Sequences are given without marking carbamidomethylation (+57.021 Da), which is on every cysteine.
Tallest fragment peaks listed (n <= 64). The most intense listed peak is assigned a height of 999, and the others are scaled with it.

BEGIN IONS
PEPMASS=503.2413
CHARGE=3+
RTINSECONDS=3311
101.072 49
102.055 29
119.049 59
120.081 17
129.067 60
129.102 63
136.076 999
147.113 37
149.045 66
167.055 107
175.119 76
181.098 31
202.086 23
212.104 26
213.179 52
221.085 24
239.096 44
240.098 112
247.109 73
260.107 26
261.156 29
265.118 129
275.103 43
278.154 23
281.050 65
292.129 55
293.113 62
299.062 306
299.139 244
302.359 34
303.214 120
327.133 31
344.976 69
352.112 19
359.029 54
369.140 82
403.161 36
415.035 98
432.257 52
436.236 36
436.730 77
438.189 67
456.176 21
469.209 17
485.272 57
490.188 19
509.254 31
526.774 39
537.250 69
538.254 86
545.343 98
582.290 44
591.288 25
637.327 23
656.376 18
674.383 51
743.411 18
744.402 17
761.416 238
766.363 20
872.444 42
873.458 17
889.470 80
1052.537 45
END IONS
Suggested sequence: YYEYQSELEKR
Confidence in the match: high
Chemical formula: C68H98N16O23
Precursor mass error: +2.0 ppm
Share of listed intensity explained: 57%
Backbone bonds with an ion: 9 of 10
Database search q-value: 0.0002
Protein match: Large ribosomal subunit protein mL46 (MRPL17, P36528)
Precursor neutral mass: 1506.702 Da
Order not fixed by the main ion series: none
Labelled peaks: Q immonium at 101.072, E immonium at 102.055, Y immonium at 136.076, y1 at 175.119, internal YE-CO at 265.118, internal YE-H2O at 275.103, internal YQ at 292.129, internal YE at 293.113, a2 at 299.139, y2 at 303.214, b2 at 327.133, y3 at 432.257, y7-H2O++ at 436.236, y7-NH3++ at 436.730, b3 at 456.176, y8++ at 526.774, y4 at 545.343, y9-H2O++ at 582.290, y9++ at 591.288, y5-H2O at 656.376, y5 at 674.383, y6-H2O at 743.411, y6 at 761.416, y7-NH3 at 872.444, y7 at 889.470, y8 at 1052.537

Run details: The sample analysed here came from Saccharomyces cerevisiae. Experimental condition: material: isolated mitochondria; extract: digitonin-solubilised protein complexes, blue native gel slice; fraction: gel slice 113. The sample was digested using trypsin. The data come from Orbitrap Exploris 480.